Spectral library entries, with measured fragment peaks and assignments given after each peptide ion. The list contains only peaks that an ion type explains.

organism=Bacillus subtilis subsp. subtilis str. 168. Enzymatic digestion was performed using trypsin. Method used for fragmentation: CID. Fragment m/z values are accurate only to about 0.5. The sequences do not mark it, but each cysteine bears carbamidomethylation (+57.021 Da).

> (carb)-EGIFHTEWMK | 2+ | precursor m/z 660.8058
230.01	11	b2
278.18	8	y2
315.16	15	a3
343.13	20	b3
416.27	10	y6(2+)
464.31	20	y3
489.70	30	y7(2+)
546.43	12	y8(2+)
574.88	100	y9(2+)
593.26	16	y4
627.31	13	b5
651.66	80	parent-H2O(2+)
694.32	41	y5
695.40	6	y5 M+1
813.32	11	y6-H2O
831.36	68	y6
832.42	12	y6 M+1
857.50	12	b7
858.55	7	b7 M+1
960.52	8	y7-H2O
978.47	98	y7
979.57	16	y7 M+1
1043.54	10	b8
1174.62	18	b9
Posterior probability: 0.85

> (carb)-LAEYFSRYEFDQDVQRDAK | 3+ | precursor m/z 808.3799
617.42	5	y5
726.83	100	y17-H2O(3+)
796.96	4	b12(2+)
831.56	5	y7
878.99	4	y14(2+)
952.87	9	y15(2+)
1034.35	10	y16(2+)
1089.80	48	y17-H2O(2+)
1098.77	8	y17(2+)
1103.89	65	b17(2+)
1134.37	9	y18(2+)
1202.72	3	b9
1464.84	5	b11
1465.76	4	b11 M+1
Posterior probability: 0.85

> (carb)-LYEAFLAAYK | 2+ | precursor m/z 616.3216
293.14	10	y2-NH3
310.19	25	y2
320.18	14	b2
364.20	13	y3-NH3
381.24	65	y3
449.22	37	b3
452.30	81	y4
520.22	55	b4
538.35	17	y9(2+)
565.40	41	y5
566.54	2	y5 M+1
607.46	4	parent-H2O(2+)
649.44	3	b5-H2O
667.38	43	b5
712.50	100	y6
780.48	53	b6
783.54	83	y7
851.40	78	b7
912.60	57	y8
922.43	39	b8
1075.64	57	y9
1085.44	28	b9
Posterior probability: 0.90